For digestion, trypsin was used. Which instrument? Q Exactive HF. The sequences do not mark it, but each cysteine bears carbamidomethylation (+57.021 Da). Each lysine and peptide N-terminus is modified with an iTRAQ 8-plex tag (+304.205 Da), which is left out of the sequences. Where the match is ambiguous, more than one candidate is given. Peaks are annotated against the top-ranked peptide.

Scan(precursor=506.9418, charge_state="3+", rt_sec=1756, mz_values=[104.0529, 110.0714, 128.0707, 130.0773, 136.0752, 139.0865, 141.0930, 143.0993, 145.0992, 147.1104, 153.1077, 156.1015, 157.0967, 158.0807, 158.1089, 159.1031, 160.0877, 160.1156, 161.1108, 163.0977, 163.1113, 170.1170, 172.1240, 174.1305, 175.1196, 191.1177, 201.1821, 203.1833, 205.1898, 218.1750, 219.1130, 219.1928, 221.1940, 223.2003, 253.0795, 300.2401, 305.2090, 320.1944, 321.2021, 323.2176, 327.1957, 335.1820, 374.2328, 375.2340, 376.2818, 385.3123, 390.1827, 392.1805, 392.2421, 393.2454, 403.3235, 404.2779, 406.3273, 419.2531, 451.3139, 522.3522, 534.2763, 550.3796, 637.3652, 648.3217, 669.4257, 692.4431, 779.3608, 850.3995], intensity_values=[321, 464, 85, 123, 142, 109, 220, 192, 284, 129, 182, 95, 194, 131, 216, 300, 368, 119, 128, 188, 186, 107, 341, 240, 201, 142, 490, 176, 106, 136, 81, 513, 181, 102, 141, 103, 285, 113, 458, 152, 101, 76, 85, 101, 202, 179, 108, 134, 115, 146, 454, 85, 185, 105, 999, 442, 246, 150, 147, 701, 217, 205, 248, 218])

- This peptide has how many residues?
  The peptide is 8 residues long.

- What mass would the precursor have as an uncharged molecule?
  1517.804 Da, which is the difference m/z − 1.00728 multiplied by 3.

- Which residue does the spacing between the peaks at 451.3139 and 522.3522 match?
  The difference is 71.0383, which corresponds to alanine (A), residue mass 71.0371.

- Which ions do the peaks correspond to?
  {"104.0529": "imm(M)", "305.2090": "intact tag", "419.2531": "b1", "451.3139": "y1", "522.3522": "y2", "534.2763": "b2", "648.3217": "b3", "669.4257": "y3", "779.3608": "b4", "850.3995": "b5"}

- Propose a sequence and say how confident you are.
  NDNMAFAK
Match confidence: 0.99

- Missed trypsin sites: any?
  No.

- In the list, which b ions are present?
  b1, b2, b3, b4 and b5.